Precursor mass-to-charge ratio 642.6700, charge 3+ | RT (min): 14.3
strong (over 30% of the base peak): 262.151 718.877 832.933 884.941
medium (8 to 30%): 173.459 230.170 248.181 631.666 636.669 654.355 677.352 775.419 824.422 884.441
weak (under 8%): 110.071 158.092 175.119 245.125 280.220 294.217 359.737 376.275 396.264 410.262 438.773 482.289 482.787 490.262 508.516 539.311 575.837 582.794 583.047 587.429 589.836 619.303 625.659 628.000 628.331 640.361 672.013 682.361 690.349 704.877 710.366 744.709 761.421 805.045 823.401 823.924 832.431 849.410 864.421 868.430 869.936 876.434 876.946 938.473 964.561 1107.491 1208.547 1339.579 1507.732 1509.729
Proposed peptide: (tmt)-K(tmt)MTGSNTEEIDSR
Chance of being right: 99%
Modified residues: a TMT 6/10/11-plex tag on the N-terminus and a TMT 6/10/11-plex tag on K1 | Chemical formula: C73[13C]8H138N20[15N]2O29S | Theoretical neutral mass: 1924.9930 Da | Mass error: -2.5 ppm | Bond coverage: 12 of 12 | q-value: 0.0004 | Organism: Homo sapiens
Fragment annotation:
ion	m/z
y1 +R	175.119
y2 +S	262.151
y4 +ID	490.262
y5 +E	619.303
y10	1107.491
y11 +T	1208.547
y12 +M	1339.579
b1 +(tmt)-K(tmt)	587.429
b1^2	294.217
b2^2 +M	359.737
b3^2 +T	410.262
b4^2 +G	438.773
b5^2 +S	482.289
b6^2 +N	539.311
b7^2 +T	589.836
b8^2 +E	654.355
b9^2 +E	718.877
b10^2 +I	775.419
b11^2 +D	832.933
y1-NH3	158.092
y2-NH3	245.125
b9-NH3^2	710.366
b11-H2O^2	823.924
b11-NH3^2	824.422
precursor-H2O^3	636.669
intact tag	230.170
b5^2 13C	482.787

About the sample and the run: Sampled organism(s): Homo sapiens. Sample conditions: material: sperm from semen; clinical group: normal. Protease used: trypsin. Instrument = Orbitrap Fusion; fragmentation = HCD.